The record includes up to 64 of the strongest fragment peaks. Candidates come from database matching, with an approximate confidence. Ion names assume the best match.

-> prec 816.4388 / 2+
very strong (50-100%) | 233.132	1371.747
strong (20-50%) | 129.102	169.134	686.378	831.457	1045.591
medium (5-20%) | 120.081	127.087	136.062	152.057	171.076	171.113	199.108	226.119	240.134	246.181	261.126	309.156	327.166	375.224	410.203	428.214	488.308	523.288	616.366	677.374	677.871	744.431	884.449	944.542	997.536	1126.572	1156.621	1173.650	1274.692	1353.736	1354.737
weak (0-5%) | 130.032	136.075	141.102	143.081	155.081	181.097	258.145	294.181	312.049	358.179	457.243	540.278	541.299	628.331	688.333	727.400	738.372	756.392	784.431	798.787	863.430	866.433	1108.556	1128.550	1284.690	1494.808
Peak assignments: 171.113 = internal PT-CO | 181.097 = internal PT-H2O | 199.108 = internal PT | 233.132 = a2 | 240.134 = internal EK-H2O | 246.181 = y2 | 258.145 = internal EK | 261.126 = b2 | 294.181 = b3-CH4SO | 309.156 = internal PTQ-H2O | 327.166 = internal PTQ | 358.179 = b3 | 375.224 = y3 | 428.214 = internal PTQT | 488.308 = y4 | 523.288 = b5-CH4SO | 541.299 = internal PTQTI | 616.366 = y6 | 628.331 = internal PTQTIS | 677.374 = y13-H2O++ | 677.871 = y13-NH3++ | 686.378 = y13++ | 688.333 = b6 | 727.400 = y7-NH3 | 744.431 = y7 | 831.457 = y8 | 944.542 = y9 | 1045.591 = y10 | 1156.621 = y11-NH3 | 1173.650 = y11 | 1274.692 = y12 | 1353.736 = y13-H2O | 1354.737 = y13-H2O M+1 | 1371.747 = y13
What it could be:
1. M(+15.99)LPTQTISQGAIEKV [0.99]
Modifications: oxidation on M1
Molecular formula: C70H122N18O24S
Precursor mass error: +1.9 ppm
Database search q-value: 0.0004
Taxon: Homo sapiens
Measured neutral mass: 1630.863 Da
Order not fixed by the main ion series: M1-L2, G10-A11, K14-V15

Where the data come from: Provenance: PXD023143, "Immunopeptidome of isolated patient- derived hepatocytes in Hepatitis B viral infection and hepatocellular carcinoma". Sample from Homo sapiens. Conditions of this sample: extract: HLA-I bound peptides (immunoprecipitation). Digestion protocol: none (no protease). MS2 spectra: HCD, acquired on Orbitrap Fusion Lumos.